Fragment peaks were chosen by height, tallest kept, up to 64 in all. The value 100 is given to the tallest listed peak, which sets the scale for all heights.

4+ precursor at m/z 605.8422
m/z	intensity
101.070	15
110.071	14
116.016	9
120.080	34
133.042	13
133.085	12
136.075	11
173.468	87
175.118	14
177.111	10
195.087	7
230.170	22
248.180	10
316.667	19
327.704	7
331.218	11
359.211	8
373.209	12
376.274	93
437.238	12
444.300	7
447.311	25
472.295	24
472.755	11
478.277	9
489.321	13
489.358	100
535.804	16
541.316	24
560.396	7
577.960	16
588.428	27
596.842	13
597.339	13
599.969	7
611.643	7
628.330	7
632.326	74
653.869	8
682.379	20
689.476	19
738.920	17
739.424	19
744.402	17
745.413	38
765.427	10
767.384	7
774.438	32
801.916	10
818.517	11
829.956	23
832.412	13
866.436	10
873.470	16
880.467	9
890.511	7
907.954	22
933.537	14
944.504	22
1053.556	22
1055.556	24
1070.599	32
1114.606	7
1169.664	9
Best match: (+229.16)-EIC(+57.02)LQALGHVHDETVIK(+229.16) (probable, 90%)
Modifications: a TMT 6/10/11-plex tag on the N-terminus, carbamidomethylation on C3 and a TMT 6/10/11-plex tag on K17 | Chemical formula: C101[13C]8H180N26[15N]2O31S | Explained intensity: 64% | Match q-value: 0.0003 | Observed mass: 2419.340 Da | Order not shown by the fragments: none
Assignments: 489.36 y(2), 376.27 y(1), 632.33 b(3), 745.41 b(4), 774.44 y(12)^2, 1070.60 y(7), 588.43 y(3), 472.30 b(2), 829.96 y(13)-NH3^2, 230.17 cleaved tag, 944.50 b(6), 907.95 b(14)-H2O^2, 682.38 y(10)^2, 739.42 y(11)^2 iso1, 689.48 y(4), 738.92 y(11)^2, 744.40 b(11)^2, 577.96 b(13)^3, 873.47 b(5), 535.80 y(7)^2, 101.07 Imm-Q, 110.07 Imm-H, 933.54 y(6), 133.04 Imm-C(cam), 818.52 y(5), 331.22 a(1), 801.92 b(12)^2, 866.44 b(13)^2, 765.43 y(12)-H2O^2, 1169.66 y(8), 653.87 y(9)^2, 359.21 b(1), 444.30 a(2), 1114.61 b(8), 195.09 internal GH, 611.64 b(14)^3

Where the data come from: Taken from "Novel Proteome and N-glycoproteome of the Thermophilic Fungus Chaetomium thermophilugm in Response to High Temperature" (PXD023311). The sample derives from Thermochaetoides thermophila. Sample details: strain: CGMCC 3.17990; material: mycelium; medium: CCM medium; time: 3 days growth; temperature: 30, 50 and 55 °C mixed in one TMT set; fraction: 18. The peptides come from proteins digested with trypsin. For these measurements the instrument was Q Exactive Plus and fragmentation was done by HCD.